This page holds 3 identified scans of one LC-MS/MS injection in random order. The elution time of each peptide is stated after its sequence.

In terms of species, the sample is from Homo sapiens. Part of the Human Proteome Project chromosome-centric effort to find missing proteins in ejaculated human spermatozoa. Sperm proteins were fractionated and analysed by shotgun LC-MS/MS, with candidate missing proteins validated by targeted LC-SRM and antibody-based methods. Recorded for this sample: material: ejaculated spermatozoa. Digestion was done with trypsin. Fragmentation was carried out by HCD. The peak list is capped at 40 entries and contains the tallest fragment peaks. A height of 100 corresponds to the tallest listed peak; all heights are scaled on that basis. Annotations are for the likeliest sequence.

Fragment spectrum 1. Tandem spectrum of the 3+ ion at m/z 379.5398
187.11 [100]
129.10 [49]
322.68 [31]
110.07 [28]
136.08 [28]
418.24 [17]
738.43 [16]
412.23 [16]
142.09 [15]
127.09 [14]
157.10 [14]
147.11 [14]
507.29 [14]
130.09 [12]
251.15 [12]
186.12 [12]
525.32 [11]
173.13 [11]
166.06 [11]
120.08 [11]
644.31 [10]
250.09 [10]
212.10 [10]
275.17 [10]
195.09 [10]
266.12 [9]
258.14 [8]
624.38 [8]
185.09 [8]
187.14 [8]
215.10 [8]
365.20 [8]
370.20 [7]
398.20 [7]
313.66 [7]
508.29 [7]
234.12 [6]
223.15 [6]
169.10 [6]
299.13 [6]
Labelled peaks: 147.11 (y1), 275.17 (y2), 412.23 (y3), 525.32 (y4), 624.38 (y5), 738.43 (y6), 418.24 (y7(2+)), 215.10 (b2), 129.10 (y1-18), 130.09 (y1-17), 258.14 (y2-17), 508.29 (y4-17), 187.11 (a2), 157.10 (internal SP-28), 185.09 (internal SP), 212.10 (internal PN), 223.15 (internal IH-28), 251.15 (internal IH), 266.12 (internal HQ), 299.13 (internal SPN), 398.20 (internal VSPN), 110.07 (immonium H)
Candidate peptides:
- DVSPNVIHQK, confident
Recorded at 36.1 min

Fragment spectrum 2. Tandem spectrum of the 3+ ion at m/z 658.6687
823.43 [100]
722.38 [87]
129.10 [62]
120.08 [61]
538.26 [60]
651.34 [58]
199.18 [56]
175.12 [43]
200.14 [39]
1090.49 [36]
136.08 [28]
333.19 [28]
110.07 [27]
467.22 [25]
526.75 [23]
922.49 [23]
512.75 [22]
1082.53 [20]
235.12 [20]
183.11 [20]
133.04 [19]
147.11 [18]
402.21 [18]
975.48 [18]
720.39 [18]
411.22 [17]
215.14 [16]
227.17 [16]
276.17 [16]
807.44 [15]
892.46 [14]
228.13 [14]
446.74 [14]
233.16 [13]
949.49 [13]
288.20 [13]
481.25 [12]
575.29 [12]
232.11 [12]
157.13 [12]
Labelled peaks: 175.12 (y1), 467.22 (y3), 538.26 (y4), 651.34 (y5), 722.38 (y6), 823.43 (y7), 922.49 (y8), 1082.53 (y9), 720.39 (b6), 411.22 (b7(2+)), 892.46 (b8), 446.74 (b8(2+)), 526.75 (b9(2+)), 402.21 (b7-18(2+)), 183.11 (a2), 235.12 (internal PH), 276.17 (internal FK), 110.07 (immonium H), 120.08 (immonium F), 133.04 (immonium C(cam)), 136.08 (immonium Y)
Candidate peptides:
- [-17.0265]-QVFKPHTAC[+57.0215]VTALAYER, confident
Recorded at 85.6 min

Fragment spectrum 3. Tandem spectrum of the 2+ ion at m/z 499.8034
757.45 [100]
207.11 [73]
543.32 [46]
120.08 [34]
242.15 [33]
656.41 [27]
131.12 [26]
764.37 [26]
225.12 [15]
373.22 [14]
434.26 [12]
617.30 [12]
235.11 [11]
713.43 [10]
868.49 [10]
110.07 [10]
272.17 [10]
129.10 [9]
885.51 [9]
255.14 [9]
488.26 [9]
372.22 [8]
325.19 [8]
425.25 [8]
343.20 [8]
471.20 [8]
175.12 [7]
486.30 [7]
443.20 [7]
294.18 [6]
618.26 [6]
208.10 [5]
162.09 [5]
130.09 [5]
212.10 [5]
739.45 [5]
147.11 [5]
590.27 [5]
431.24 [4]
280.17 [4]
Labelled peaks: 175.12 (y1), 272.17 (y2), 373.22 (y3), 486.30 (y4), 543.32 (y5), 656.41 (y6), 757.45 (y7), 885.51 (y8), 242.15 (b2), 343.20 (b3), 255.14 (y2-17), 739.45 (y7-18), 868.49 (y8-17), 434.26 (y8-18(2+)), 225.12 (b2-17), 325.19 (b3-18)
Candidate peptides:
- IQTLGITPR, confident
Recorded at 65.1 min